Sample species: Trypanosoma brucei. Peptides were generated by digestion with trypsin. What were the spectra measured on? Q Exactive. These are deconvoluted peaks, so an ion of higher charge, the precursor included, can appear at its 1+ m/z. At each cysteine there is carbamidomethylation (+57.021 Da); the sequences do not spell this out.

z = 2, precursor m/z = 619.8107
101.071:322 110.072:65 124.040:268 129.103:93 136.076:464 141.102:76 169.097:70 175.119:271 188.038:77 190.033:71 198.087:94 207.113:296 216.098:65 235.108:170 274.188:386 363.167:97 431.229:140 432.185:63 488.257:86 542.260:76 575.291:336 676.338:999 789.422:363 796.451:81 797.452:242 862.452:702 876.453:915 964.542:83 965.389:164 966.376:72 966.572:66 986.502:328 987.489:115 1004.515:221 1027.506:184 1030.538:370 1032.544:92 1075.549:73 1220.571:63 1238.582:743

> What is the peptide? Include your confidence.
YAQSITSNAQR (confidence 99%)

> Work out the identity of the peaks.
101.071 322 Imm-Q
110.072 65 ?
124.040 268 ?
129.103 93 ?
136.076 464 Imm-Y
141.102 76 ?
169.097 70 ?
175.119 271 y1
188.038 77 ?
190.033 71 ?
198.087 94 int(QS-H2O)
207.113 296 a2
216.098 65 int(QS)
235.108 170 b2
274.188 386 ?
363.167 97 b3
431.229 140 ?
432.185 63 b4-H2O
488.257 86 y4
542.260 76 ?
575.291 336 y5
676.338 999 y6
789.422 363 y7
796.451 81 ?
797.452 242 ?
862.452 702 ?
876.453 915 y8
964.542 83 ?
965.389 164 ?
966.376 72 ?
966.572 66 ?
986.502 328 y9-H2O
987.489 115 y9-NH3
1004.515 221 y9
1027.506 184 ?
1030.538 370 ?
1032.544 92 ?
1075.549 73 y10
1220.571 63 ?
1238.582 743 ?

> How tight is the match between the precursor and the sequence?
The expected m/z is 619.8098, making the error +1.4 ppm.

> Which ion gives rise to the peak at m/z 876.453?
m/z 876.453 represents y8, namely the last 8 residues (SITSNAQR), charge 1+.

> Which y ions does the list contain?
y1, y4, y5, y6, y7, y8, y9 and y10.

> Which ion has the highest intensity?
The signal at m/z 676.338 is annotated y6: the last 6 residues (TSNAQR), charge 1+.